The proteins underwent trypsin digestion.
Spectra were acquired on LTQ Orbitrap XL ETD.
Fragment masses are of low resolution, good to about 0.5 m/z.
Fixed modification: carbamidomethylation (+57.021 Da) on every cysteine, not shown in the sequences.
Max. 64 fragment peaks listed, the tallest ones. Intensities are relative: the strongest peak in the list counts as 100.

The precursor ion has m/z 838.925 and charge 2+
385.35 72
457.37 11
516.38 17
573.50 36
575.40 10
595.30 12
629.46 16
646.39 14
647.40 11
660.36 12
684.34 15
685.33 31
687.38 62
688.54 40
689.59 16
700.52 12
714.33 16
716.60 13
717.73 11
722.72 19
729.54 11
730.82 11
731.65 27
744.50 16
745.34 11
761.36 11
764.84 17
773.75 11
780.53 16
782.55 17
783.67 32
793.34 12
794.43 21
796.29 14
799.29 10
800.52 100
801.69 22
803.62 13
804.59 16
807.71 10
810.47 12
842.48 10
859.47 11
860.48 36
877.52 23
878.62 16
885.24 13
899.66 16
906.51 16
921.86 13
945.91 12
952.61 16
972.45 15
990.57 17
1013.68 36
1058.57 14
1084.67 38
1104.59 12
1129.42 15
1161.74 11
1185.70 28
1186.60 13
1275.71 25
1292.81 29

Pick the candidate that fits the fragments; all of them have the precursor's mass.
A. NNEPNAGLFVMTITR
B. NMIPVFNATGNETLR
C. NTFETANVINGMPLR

It is C, NTFETANVINGMPLR.

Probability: 99%
What each peak is: 800.52 y7, 385.35 y3, 687.38 y6, 1084.67 y10, 573.50 y5, 1013.68 y9, 860.48 b8-NH3, 1292.81 b12, 1185.70 y11, 731.65 y13++, 1275.71 b12-NH3, 877.52 b8, 801.69 y7 isotope, 990.57 b9, 516.38 y4, 878.62 b8 isotope, 899.66 y8, 646.39 b6-H2O, 1186.60 y11 isotope, 1104.59 b10, 761.36 b7-NH3, 1161.74 b11, 859.47 b8-H2O, 575.40 b5-H2O